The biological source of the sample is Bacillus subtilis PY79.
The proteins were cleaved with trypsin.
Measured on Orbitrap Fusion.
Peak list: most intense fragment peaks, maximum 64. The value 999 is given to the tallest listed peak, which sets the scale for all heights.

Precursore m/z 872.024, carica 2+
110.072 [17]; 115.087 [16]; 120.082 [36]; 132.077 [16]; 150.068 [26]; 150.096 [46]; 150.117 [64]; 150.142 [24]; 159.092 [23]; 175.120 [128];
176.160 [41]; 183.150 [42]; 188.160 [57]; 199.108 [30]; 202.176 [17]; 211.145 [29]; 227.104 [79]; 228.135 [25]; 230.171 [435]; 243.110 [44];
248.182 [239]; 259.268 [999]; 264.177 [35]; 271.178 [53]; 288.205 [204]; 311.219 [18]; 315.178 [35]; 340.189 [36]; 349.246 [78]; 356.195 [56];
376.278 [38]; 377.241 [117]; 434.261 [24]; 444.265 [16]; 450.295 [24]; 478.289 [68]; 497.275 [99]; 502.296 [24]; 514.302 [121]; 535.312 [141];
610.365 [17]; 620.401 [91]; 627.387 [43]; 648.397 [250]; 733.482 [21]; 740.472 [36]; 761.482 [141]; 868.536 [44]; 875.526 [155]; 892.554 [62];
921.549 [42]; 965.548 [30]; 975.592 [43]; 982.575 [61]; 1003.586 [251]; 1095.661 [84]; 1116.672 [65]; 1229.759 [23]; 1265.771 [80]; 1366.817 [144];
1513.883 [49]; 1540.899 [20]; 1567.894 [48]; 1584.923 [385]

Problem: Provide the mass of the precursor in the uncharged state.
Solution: 1742.033 Da, the result of (m/z minus 1.00728) times 2.

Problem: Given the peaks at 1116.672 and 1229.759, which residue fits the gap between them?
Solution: Between the peaks lies a gap of 113.087, matching leucine or isoleucine (L/I), for which the residue mass is 113.084.

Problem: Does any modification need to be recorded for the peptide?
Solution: Yes, as follows: a TMT 6/10/11-plex tag on the N-terminus.

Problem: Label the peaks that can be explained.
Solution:
175.120,y1 +R
288.205,y2 +I
514.302,y4 +PE
627.387,y5 +L
740.472,y6 +I
868.536,y7 +Q
982.575,y8 +N
1095.661,y9 +L
1265.771,y11 +GL
1366.817,y12 +T
377.241,b1 +[+229.1629]-F
478.289,b2 +T
535.312,b3 +G
648.397,b4 +L
761.482,b5 +L
875.526,b6 +N
1003.586,b7 +Q
1116.672,b8 +I
1229.759,b9 +L
271.178,y2-NH3
497.275,y4-NH3
610.365,y5-NH3
965.548,y8-NH3
349.246,a1
450.295,a2
620.401,a4
733.482,a5
975.592,a7
183.150,int LP-CO
199.108,int PE-CO
211.145,int LP
227.104,int PE
228.135,int LN
243.110,int NQ
340.189,int LPE
356.195,int LNQ
120.082,F immonium
230.171,intact tag

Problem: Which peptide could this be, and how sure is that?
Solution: [+229.1629]-FTGLLNQILPEIR
Conf.: 99%